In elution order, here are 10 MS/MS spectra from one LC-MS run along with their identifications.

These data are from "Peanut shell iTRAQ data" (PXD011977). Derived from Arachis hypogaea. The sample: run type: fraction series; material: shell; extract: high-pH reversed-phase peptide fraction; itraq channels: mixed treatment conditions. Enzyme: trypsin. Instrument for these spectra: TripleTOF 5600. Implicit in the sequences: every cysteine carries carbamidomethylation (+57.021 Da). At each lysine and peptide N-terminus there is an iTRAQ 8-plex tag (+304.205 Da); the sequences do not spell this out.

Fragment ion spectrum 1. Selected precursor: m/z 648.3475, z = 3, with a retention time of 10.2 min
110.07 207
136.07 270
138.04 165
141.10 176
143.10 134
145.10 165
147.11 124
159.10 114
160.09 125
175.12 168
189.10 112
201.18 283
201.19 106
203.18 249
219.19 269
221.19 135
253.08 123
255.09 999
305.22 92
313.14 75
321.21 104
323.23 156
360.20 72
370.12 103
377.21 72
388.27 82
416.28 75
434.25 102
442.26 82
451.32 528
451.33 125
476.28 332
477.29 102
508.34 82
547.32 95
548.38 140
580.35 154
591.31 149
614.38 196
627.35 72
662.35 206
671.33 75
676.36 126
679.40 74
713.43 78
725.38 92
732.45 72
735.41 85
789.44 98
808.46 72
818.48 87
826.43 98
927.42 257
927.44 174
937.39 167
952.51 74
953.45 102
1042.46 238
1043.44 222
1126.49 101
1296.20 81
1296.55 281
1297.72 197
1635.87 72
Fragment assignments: y1+ +K = 451.32; y2+ +Y = 614.38; y3+ +V = 713.43; b1+ +E = 434.25; b4+ +AGY = 725.38; b5+ +T = 826.43; a2+ = 477.29; imm(Y) = 136.07
Putative peptide: EAGYTEQM(ox)VYK (prob. 90%)

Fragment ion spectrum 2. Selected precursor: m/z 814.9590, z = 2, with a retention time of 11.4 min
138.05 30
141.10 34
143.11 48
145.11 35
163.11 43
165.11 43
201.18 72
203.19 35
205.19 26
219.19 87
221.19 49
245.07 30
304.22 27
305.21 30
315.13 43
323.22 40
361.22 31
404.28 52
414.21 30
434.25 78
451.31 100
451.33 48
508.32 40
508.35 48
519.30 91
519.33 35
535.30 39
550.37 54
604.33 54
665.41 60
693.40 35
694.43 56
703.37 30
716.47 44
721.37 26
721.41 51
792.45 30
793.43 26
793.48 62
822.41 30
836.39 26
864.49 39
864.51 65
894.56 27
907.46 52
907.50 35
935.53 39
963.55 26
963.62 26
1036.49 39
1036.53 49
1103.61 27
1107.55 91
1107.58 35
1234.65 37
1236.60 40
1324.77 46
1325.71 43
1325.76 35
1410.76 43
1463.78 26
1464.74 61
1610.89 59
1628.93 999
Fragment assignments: y1+ +K = 451.33; y4+ +SVG = 694.43; y6+ +SI = 894.56; b1+ +V = 404.28; b2+ +D = 519.30; b5+ +SES = 822.41; y9-H2O++ = 604.33; b8-H2O+ = 1103.61; prec+ = 1628.93
Putative peptide: VDSESISVGK (prob. 90%)

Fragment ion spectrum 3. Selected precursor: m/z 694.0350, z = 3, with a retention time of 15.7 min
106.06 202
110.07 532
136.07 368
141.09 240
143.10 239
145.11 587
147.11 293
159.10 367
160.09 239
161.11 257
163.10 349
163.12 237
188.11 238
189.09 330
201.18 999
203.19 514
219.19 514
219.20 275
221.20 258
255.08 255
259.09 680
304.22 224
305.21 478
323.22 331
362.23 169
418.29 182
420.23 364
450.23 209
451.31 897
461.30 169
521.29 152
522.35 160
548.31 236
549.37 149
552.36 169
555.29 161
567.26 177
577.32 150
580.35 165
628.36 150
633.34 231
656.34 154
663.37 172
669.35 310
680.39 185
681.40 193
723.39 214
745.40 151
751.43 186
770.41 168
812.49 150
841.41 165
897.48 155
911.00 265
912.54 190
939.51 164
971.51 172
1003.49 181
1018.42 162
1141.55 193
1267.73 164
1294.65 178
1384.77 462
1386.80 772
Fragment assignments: y1+ +K = 451.31; y3+ +WN = 751.43; y5+ +ST = 939.51; b1+ +D = 420.23; b3+ +VN = 633.34; b4+ +H = 770.41; b5++ +E = 450.23; b7+ +LE = 1141.55; b9-H2O++ = 656.34; imm(H) = 110.07; intact tag = 305.21
Putative peptide: DVNHELESTWNK (prob. 90%)

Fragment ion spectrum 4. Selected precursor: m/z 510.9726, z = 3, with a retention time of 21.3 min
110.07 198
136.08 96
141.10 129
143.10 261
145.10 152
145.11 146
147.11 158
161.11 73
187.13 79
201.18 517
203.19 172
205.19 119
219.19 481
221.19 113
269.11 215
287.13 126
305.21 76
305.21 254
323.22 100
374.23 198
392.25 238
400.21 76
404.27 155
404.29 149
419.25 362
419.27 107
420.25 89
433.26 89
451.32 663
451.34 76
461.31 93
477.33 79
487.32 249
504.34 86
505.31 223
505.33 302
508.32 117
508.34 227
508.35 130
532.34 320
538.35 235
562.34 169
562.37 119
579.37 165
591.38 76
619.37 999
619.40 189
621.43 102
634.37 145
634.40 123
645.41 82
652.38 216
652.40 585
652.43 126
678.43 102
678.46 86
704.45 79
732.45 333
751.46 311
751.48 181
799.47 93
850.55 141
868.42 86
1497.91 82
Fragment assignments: y1+ +K = 451.32; y2+ +S = 538.35; y3+ +N = 652.40; y4+ +F = 799.47; b1+ +S = 392.25; b2+ +L = 505.33; b3+ +N = 619.37; b4+ +I = 732.45; y3-H2O+ = 634.37; b2-H2O+ = 487.32; a2+ = 477.33; a3+ = 591.38; intact tag = 305.21
Putative peptide: SLNIFNSK (prob. 99%)

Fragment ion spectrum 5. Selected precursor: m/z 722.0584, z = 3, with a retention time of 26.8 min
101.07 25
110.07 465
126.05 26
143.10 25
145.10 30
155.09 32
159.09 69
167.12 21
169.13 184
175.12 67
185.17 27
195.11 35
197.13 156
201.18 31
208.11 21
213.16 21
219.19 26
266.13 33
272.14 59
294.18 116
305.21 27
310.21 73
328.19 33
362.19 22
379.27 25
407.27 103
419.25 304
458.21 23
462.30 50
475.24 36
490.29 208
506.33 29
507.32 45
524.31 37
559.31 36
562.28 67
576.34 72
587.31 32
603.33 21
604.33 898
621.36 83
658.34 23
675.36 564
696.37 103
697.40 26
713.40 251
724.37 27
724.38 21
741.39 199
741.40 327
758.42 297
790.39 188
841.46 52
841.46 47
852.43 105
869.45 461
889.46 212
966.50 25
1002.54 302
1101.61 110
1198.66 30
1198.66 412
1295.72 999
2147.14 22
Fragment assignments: y1+ +R = 175.12; y3+ +WN = 475.24; y4+ +S = 562.28; y5+ +L = 675.36; y6+ +D = 790.39; y7+ +V = 889.46; y8+ +L = 1002.54; y9+ +V = 1101.61; y10+ +P = 1198.66; y11+ +P = 1295.72; b1+ +N = 419.25; b2+ +A = 490.29; b3+ +N = 604.33; b4+ +H = 741.40; b5+ +Q = 869.45; b6+ +P = 966.50; y2-NH3+ = 272.14; y3-NH3+ = 458.21; y5-NH3+ = 658.34; b3-NH3+ = 587.31; b4-NH3+ = 724.37; b4-H2O++ = 362.19; b5-NH3+ = 852.43; a2+ = 462.30; a3+ = 576.34; a4+ = 713.40; a5+ = 841.46; int. PP-CO = 167.12; int. PV-CO = 169.13; int. VL-CO = 185.17; int. PP = 195.11; int. PV = 197.13; int. VL = 213.16; int. HQ = 266.13; int. PPV = 294.18; int. PVL = 310.21; int. LVD = 328.19; int. PPVL = 407.27; int. PPVLV = 506.33; int. PVLVD = 524.31; int. PPVLVD = 621.36; imm(Q) = 101.07; imm(H) = 110.07; imm(W) = 159.09
Putative peptide: NANHQPPVLVDLSWNR (prob. 99%)

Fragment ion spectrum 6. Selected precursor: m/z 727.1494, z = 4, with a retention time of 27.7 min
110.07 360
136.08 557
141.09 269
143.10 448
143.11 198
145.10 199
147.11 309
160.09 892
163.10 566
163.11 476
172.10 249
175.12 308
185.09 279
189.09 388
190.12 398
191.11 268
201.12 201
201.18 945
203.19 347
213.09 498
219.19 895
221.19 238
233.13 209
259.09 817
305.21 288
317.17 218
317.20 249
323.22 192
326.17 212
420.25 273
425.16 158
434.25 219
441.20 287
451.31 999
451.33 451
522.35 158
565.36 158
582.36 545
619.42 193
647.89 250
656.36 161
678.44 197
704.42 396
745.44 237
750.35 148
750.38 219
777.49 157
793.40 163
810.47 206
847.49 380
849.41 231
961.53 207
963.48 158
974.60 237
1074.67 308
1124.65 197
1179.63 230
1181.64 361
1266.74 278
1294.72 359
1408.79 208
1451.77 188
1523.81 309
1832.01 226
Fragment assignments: y1+ +K = 451.33; y2+ +M = 582.36; y3+ +Y = 745.44; b1+ +E = 434.25; b4+ +KEE = 1124.65; b5+ +G = 1181.64; b6+ +I = 1294.72; b6++ = 647.89; b7++ +I = 704.42; b9++ +PD = 810.47; b11+ +PD = 1832.01; imm(Y) = 136.08
Putative peptide: EKEEGIIPDPDIDTYMK (prob. 99%)

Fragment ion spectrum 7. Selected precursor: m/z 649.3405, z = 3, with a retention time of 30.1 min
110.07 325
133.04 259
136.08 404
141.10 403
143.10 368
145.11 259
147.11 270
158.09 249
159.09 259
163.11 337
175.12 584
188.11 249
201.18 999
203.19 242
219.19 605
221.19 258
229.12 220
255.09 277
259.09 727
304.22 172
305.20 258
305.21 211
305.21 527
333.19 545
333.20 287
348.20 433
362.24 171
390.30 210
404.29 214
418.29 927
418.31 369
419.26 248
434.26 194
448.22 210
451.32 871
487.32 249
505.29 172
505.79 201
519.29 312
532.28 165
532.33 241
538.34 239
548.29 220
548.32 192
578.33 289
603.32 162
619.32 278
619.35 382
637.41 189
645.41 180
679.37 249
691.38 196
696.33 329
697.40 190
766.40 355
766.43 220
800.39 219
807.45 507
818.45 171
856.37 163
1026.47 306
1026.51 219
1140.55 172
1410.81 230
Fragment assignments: y1+ +R = 175.12; y3+ +GT = 333.19; y4+ +D = 448.22; y6+ +TF = 696.33; y7+ +C = 856.37; y9+ +GL = 1026.47; b1+ +I = 418.29; b2+ +C = 578.33; b3+ +T = 679.37; b4+ +Q = 807.45; y1-NH3+ = 158.09; a1+ = 390.30; imm(C(cam)) = 133.04; intact tag = 305.21
Putative peptide: ICTQIGLCTFDGTR (prob. 90%)

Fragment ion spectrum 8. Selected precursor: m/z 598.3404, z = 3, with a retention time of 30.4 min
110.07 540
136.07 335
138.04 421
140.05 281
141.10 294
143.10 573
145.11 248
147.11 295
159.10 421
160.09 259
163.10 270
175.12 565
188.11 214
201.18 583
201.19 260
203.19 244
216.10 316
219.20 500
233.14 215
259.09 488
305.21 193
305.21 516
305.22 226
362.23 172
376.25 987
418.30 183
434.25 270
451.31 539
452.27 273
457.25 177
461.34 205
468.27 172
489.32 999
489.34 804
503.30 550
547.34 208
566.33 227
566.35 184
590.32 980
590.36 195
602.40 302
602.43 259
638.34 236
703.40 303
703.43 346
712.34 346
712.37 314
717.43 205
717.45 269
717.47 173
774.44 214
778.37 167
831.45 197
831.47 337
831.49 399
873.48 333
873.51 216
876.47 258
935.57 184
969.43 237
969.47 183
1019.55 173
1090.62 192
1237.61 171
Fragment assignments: y1+ +R = 175.12; y5+ = 503.30; y6+ +S = 590.32; y7+ +I = 703.40; y8+ +A = 774.44; y9+ +G = 831.47; b1+ +A = 376.25; b2+ +L = 489.34; b3+ +I = 602.43; b4+ +D = 717.45; b9+ = 1090.62; b6-H2O+ = 873.51; a2+ = 461.34; int. SAG = 216.10
Putative peptide: ALIDSSAGAISGAISR (prob. 99%)

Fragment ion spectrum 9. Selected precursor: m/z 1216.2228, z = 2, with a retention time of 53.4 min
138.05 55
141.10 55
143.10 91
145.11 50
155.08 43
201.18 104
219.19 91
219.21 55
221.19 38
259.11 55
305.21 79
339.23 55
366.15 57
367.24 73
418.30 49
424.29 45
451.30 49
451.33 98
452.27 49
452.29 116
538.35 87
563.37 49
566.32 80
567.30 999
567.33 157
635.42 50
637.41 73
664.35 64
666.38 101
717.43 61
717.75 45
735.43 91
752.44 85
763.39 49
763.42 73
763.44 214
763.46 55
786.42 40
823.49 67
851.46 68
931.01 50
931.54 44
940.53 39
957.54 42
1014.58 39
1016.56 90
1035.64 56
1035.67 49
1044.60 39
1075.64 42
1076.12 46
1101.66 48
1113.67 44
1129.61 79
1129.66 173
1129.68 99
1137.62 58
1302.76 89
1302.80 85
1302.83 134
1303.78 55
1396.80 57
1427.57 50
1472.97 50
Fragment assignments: y1+ +K = 451.33; y2+ +S = 538.35; y3+ +V = 637.41; y4+ +D = 752.44; y5+ +A = 823.49; y7+ +VI = 1035.64; y10+ +PGI = 1302.80; b1+ +F = 452.29; b2+ +D = 567.30; b4+ +PV = 763.44; b7+ +PVG = 1016.56; b8+ +I = 1129.66; b11+ +PGI = 1396.80; y4-NH3+ = 735.43; a1+ = 424.29; a8+ = 1101.66; int. PG = 155.08; int. PVGI = 367.24; intact tag = 305.21
Putative peptide: FDPVPVGIPGIVIADVSK (prob. 99%)

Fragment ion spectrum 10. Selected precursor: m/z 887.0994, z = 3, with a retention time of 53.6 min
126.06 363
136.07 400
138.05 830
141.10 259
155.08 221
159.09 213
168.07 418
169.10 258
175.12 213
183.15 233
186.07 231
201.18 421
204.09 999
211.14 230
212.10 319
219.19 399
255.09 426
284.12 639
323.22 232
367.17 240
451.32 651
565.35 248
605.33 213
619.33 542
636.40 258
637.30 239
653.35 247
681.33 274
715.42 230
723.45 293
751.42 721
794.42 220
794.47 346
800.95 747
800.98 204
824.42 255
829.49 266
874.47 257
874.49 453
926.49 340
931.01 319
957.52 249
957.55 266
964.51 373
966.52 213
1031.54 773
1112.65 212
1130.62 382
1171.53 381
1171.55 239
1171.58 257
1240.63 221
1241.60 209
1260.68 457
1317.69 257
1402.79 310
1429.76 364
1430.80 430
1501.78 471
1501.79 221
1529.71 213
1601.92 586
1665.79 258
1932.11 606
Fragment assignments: y1+ +R = 175.12; y7+ = 715.42; y10+ +GCV = 1031.54; y11+ +V = 1130.62; b3+ +GNE = 605.33; b8+ = 1171.53; b11+ +PNF = 1529.71; imm(Y) = 136.07
Putative peptide: GNEYASMNPNFVGCVEGALGIR (prob. 90%)